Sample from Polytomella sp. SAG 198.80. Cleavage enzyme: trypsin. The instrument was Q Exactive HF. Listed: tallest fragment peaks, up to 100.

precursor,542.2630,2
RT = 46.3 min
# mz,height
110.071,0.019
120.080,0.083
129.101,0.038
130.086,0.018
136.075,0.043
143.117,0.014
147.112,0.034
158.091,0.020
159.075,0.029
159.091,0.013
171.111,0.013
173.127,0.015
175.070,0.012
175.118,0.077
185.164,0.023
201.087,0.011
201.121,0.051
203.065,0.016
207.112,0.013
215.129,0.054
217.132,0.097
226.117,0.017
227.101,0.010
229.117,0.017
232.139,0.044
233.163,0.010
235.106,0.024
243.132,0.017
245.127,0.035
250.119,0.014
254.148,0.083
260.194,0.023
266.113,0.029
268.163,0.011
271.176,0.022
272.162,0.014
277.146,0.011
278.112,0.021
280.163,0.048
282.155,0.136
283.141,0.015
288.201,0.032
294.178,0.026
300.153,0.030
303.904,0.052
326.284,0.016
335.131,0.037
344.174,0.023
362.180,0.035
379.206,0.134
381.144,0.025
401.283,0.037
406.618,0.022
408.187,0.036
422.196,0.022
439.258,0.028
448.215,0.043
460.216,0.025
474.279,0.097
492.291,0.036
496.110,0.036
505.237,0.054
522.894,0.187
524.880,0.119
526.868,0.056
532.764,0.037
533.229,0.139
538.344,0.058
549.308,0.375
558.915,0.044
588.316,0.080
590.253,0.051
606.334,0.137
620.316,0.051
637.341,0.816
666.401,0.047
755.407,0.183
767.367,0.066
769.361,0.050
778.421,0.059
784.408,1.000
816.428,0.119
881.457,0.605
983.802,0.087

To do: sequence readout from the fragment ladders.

Precursor m/z 542.2630 at 2+ works out to 1082.511 Da neutral mass.

From the C-terminus, the y series, with water plus one proton (19.018) as its origin:
y1 175.118: +156.100 = R
y2 288.201: +113.083 = L/I
y3 474.279: +186.078 = W
y4 637.341: +163.062 = Y
y5 784.408: +147.067 = F
y6 881.457: +97.049 = P
From the end of the y ladder to the whole peptide (MH+): 202.06 = possibly A + M, or D + S (order not shown)

Result: [gap 202.06]PFYWLR, incomplete where a mass is shown. Leu and Ile weigh the same, so both are written L.

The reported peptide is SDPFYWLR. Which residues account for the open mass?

Gap 202.06 -> SD (202.059)
Peptide mass: 1082.519 Da (calculated).

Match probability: 0.99
Annotated peaks:
- 784.408: y5
- 637.341: y4
- 881.457: y6
- 474.279: y3
- 217.132: int. PF-CO
- 120.080: F immonium
- 175.118: y1
- 620.316: y4-NH3
- 136.075: Y immonium
- 408.187: int. PFY
- 245.127: int. PF
- 288.201: y2
- 271.176: y2-NH3
- 158.091: y1-NH3
- 203.065: b2
- 159.091: W immonium
- 175.070: a2